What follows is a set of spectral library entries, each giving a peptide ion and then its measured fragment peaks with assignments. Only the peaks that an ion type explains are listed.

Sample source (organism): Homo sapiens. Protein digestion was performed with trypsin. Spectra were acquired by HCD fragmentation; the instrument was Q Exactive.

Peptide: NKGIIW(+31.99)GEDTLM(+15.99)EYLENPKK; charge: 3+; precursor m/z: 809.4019
(129.102,100%) y1-18
(130.086,13%) y1-17
(136.076,31%) immonium Y
(147.113,20%) y1
(198.124,12%) b4-18^2+
(226.118,39%) b2-17
(226.155,54%) int(PK)
(243.145,30%) b2
(275.208,12%) y2
(277.085,23%) int(M(+15.99)E)
(300.166,19%) b3
(332.160,12%) int(IW(+31.99))
(372.260,77%) y3
(385.255,12%) a4
(413.250,38%) b4
(486.303,45%) y4
(526.333,29%) b5
(573.773,20%) b10^2+
(584.288,17%) y9^2+
(615.345,47%) y5
(728.428,75%) y6
(744.403,16%) b6
(891.491,90%) y7
(930.466,14%) b8
(975.472,12%) y16-64^2+
(1002.522,18%) y8-18
(1007.478,13%) y16^2+
(1020.533,90%) y8
(1045.494,22%) b9
(1092.531,14%) y18^2+
(1103.572,65%) y9-64
(1128.531,25%) b10-18
(1146.540,46%) b10
(1167.569,67%) y9
(1216.656,12%) y10-64
(1259.626,22%) b11
(1280.655,13%) y10
Certainty: good